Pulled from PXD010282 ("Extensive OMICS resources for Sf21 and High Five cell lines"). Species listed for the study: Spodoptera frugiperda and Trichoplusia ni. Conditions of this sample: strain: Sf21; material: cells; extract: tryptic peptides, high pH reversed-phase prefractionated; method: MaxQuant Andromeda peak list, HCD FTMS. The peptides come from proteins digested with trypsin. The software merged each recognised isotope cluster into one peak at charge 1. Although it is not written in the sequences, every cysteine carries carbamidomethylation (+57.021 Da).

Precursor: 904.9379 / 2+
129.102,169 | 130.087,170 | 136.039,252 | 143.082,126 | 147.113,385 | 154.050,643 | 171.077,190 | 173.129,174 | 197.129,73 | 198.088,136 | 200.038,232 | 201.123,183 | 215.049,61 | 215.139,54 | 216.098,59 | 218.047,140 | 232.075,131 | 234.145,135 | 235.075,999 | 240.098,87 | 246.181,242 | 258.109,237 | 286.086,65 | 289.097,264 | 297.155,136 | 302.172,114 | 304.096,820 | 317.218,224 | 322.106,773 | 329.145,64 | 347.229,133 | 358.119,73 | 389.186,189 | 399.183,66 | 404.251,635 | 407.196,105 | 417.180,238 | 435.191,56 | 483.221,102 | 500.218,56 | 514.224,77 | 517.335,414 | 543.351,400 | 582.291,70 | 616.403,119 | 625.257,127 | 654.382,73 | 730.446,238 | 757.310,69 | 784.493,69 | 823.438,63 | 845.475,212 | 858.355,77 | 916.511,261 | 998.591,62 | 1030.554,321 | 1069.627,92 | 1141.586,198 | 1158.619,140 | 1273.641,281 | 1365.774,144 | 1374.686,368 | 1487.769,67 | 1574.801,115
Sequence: SM(+15.99)SLTDQNADNVLSAVK
How sure: 0.99
Mods: oxidation on M2
Mass error: -0.5 ppm
Matched intensity: 66%
Bonds covered: 15 of 16
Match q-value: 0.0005
Measured neutral mass: 1807.861 Da
Order not fixed by the main ion series: S1-M2
Explained peaks:
129.102,169 y1-H2O+ | 130.087,170 y1-NH3+ | 136.039,252 none | 143.082,126 none | 147.113,385 y1+ | 154.050,643 none | 171.077,190 b2-CH4SO+ | 173.129,174 int(SL-CO) | 197.129,73 int(LT-H2O) | 198.088,136 none | 200.038,232 none | 201.123,183 int(SL) | 215.049,61 none | 215.139,54 int(LT) | 216.098,59 none | 218.047,140 none | 232.075,131 none | 234.145,135 none | 235.075,999 b2+ | 240.098,87 none | 246.181,242 y2+ | 258.109,237 b3-CH4SO+ | 286.086,65 none | 289.097,264 none | 297.155,136 none | 302.172,114 int(SLT) | 304.096,820 b3-H2O+ | 317.218,224 y3+ | 322.106,773 b3+ | 329.145,64 int(DNV) | 347.229,133 none | 358.119,73 none | 389.186,189 none | 399.183,66 none | 404.251,635 y4+ | 407.196,105 a4+ | 417.180,238 b4-H2O+ | 435.191,56 b4+ | 483.221,102 none | 500.218,56 none | 514.224,77 none | 517.335,414 y5+ | 543.351,400 none | 582.291,70 none | 616.403,119 y6+ | 625.257,127 none | 654.382,73 none | 730.446,238 y7+ | 757.310,69 none | 784.493,69 none | 823.438,63 none | 845.475,212 y8+ | 858.355,77 none | 916.511,261 y9+ | 998.591,62 none | 1030.554,321 y10+ | 1069.627,92 none | 1141.586,198 y11-NH3+ | 1158.619,140 y11+ | 1273.641,281 y12+ | 1365.774,144 none | 1374.686,368 y13+ | 1487.769,67 y14+ | 1574.801,115 y15+